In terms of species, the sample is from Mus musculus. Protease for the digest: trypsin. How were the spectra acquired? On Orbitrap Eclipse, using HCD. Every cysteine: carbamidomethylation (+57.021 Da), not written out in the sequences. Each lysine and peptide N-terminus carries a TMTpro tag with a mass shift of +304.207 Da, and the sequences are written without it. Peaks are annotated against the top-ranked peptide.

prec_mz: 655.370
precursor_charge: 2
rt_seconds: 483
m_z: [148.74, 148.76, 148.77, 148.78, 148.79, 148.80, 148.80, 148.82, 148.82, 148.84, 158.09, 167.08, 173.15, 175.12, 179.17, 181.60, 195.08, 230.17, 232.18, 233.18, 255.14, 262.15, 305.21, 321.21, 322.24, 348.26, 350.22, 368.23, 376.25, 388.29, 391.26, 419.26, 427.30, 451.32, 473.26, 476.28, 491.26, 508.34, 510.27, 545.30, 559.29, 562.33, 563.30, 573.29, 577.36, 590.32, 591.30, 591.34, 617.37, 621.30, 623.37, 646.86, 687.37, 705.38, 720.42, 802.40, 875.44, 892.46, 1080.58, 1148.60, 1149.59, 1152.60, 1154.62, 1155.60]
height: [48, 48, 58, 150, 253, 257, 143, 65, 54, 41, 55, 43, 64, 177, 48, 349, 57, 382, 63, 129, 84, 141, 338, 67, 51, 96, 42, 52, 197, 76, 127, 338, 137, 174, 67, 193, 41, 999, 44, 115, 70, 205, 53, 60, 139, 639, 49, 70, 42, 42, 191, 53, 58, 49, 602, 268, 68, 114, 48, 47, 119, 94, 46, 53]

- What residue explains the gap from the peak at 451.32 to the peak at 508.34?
  The difference is 57.02, which corresponds to glycine (G), residue mass 57.02.

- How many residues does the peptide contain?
  7 residues.

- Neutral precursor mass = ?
  It is 1308.725 Da, since (m/z − 1.00728) × 2 gives that value.

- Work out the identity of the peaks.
  y1 +K (451.32) | y2 +G (508.34) | y3 +N[Deamidated] (623.37) | y4 +P (720.42) | b1 +N (419.26) | b2 +G (476.28) | b3 +N (590.32) | b4 +P (687.37) | b5 +N[Deamidated] (802.40) | b3-17 (573.29) | a1 (391.26) | a3 (562.33) | precursor-17(2+) (646.86) | intact tag (305.21)

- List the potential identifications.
  NGNPN[Deamidated]GK
Est. probability: 0.99
Alternatives: none in contention

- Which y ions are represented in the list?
  y1, y2, y3 and y4.